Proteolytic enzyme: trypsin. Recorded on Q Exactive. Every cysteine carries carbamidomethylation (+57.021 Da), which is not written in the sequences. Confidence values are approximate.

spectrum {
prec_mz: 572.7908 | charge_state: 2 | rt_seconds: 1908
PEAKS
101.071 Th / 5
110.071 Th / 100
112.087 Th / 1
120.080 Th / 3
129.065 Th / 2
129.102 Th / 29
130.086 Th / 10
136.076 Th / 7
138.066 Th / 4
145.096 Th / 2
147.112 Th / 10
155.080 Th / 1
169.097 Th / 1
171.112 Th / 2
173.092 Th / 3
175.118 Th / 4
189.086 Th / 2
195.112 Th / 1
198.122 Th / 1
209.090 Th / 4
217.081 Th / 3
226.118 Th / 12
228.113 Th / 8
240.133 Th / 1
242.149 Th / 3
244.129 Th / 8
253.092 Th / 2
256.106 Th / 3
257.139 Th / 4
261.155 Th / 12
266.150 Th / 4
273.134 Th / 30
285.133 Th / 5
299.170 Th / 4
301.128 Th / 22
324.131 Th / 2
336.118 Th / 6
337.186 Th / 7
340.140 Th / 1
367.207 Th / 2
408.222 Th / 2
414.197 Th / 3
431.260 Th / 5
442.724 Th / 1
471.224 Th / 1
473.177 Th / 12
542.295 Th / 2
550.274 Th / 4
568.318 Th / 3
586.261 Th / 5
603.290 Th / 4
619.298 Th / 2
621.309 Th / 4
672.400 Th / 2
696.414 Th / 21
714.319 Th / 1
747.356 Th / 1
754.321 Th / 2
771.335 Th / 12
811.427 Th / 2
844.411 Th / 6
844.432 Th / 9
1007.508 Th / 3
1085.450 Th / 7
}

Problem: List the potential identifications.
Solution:
- HYGDLQGLNK (very strong, 99%)

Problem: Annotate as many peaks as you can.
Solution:
110.071,imm(H)
273.134,a2
129.102,y1-18
301.128,b2
473.177,b4
261.155,y2
771.335,b7
130.086,y1-17
147.112,y1
244.129,y2-17
136.076,imm(Y)
336.118,int(YGD)
586.261,b5
431.260,y4
101.071,imm(Q)
299.170,int(LQG)
1007.508,y9
414.197,int(GDLQ)
242.149,int(LQ)
171.112,int(GL)
672.400,y6
542.295,y5-17
714.319,b6
340.140,b3-18

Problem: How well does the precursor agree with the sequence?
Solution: Since the calculated m/z is 572.7909, the error works out to -0.2 ppm.